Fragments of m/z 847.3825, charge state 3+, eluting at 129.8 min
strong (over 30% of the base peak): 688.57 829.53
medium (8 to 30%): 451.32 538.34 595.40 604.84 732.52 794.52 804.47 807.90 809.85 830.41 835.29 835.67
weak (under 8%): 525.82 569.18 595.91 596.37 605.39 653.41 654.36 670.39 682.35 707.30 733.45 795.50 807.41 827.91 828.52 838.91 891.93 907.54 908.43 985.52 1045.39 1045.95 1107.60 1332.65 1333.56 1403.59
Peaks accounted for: y1 (451.32) | y3 (595.40) | y2 (538.34) | y19-H2O(3+) (732.52) | y10(2+) (604.84) | y21(3+) (809.85) | y4 (682.35) | b12 (1332.65) | b13 (1403.59) | y15(2+) (891.93) | y8(2+) (525.82) | b12 M+1 (1333.56) | y14(2+) (827.91) | b21(2+) (1045.39)
Peptide: (+42.01)-ADVEDGEETC(+57.02)ALASHSGSSGSK(+304.21)
Estimated confidence: fairly high, 90%
Molecular formula: C95[13C]7H163N27[15N]2O44S; Monoisotopic mass: 2539.1305 Da; Error: -1.9 ppm; Cleavages seen: 10 of 21; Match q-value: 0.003; Source protein: RING-box protein 2 (RNF7, Q9UBF6); Protein positions: 2-23; Species: Homo sapiens; Precursor neutral mass: 2539.126 Da; Stretches of unproven order: D2-E7, T9-L12, H15-S18

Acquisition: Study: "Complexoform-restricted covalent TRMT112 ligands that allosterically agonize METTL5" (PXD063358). Sample organism: Homo sapiens. Conditions of this sample: strain: Ramos; material: cells; extract: streptavidin enrichment of probe-labelled proteins (protein-directed ABPP); method: TMT multiplex, MS3, Orbitrap; multiplexed conditions: DMSO or competitors FWG-1A, FWG-1B, FWG-2A, FWG-2B (50 µM, 3 h) followed by alkyne probes FWG-3A, FWG-3B, FWG-4A, FWG-4B (10 µM, 1 h); fraction: 02. Proteins were subjected to digestion with trypsin. The method of fragmentation was CID. Fragment tolerance: 0.5 m/z.